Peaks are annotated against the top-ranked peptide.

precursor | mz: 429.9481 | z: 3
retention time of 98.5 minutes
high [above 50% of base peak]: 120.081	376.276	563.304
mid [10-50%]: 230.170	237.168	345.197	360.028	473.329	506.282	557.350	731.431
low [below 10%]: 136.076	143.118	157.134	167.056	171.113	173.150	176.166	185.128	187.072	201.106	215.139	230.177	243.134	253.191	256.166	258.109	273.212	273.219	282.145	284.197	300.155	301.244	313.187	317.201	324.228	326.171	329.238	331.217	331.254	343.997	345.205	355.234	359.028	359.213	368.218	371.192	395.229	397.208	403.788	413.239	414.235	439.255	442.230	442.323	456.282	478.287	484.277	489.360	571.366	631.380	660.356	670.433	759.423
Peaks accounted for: 230.170 = tag ion | 301.244 = a1 | 329.238 = b1 | 376.276 = y1 | 442.323 = b2 | 489.360 = y2 | 557.350 = b3 | 670.433 = b4
Interpretation: [TMT6plex]-VLDLELK[TMT6plex] (prob. 98%)
Modified residues: a TMT 6/10/11-plex tag on the N-terminus and a TMT 6/10/11-plex tag on K7
Calculated mass: 1286.8215 Da
Share of listed intensity explained: 22%
Bonds covered: 6 of 6
Order taken from the database: none

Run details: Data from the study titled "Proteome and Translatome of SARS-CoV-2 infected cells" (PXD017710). Organism(s): Homo sapiens. Sample details: run type: fraction series; material: cells; fraction: 5. Protease for the digest: trypsin. Instrument used: Q Exactive HF. Fragmentation used: HCD.